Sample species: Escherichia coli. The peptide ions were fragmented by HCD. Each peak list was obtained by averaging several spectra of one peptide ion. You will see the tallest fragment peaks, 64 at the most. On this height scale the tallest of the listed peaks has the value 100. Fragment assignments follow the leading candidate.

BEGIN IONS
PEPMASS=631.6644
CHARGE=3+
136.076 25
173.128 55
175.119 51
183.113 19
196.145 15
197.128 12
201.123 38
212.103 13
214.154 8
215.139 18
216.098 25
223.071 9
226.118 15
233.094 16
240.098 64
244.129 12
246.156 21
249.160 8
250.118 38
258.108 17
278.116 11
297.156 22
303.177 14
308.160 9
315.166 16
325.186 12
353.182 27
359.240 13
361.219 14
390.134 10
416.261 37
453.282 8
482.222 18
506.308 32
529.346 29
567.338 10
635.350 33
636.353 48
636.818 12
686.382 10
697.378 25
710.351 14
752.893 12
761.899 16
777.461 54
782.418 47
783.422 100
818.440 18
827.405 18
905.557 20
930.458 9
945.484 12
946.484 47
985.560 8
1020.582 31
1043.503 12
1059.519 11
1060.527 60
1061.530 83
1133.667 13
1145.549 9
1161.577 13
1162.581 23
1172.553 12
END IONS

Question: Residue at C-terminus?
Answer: Arginine (R).

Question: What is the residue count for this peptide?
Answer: 15 residues long.

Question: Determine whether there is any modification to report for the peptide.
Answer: No, nothing to report.

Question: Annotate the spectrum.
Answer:
- y1 +R, 175.119
- y2 +Q, 303.177
- y3 +I, 416.261
- y4 +I, 529.346
- y6 +FT, 777.461
- y7 +K, 905.557
- y7++, 453.282
- y8 +D, 1020.582
- y9 +I, 1133.667
- y9++, 567.338
- y11++ +ME, 697.378
- y12++ +E, 761.899
- y13++ +L, 818.440
- b2 +EQ, 258.108
- y12-H2O++, 752.893
- b2-H2O, 240.098
- b3-H2O, 353.182
- b4-H2O, 482.222
- int. EME, 390.134

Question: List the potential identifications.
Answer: EQLEMEIDKFTIIQR
Probability correct: 99%

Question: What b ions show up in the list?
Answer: b2.

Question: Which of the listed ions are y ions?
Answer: y1, y2, y3, y4, y6, y7, y8, y9, y11, y12 and y13.